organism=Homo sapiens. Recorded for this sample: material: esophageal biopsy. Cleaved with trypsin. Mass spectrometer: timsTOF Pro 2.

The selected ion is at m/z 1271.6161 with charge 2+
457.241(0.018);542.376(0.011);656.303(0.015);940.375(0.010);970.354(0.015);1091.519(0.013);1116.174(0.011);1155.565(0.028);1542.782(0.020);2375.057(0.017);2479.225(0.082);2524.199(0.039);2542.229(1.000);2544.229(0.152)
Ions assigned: y10 = 1155.565 | b6 = 656.303 | p = 2542.229
Rank 1: (-17.03)-QM(+15.99)LVNAFTEQILPHFSTEGPQR [weak]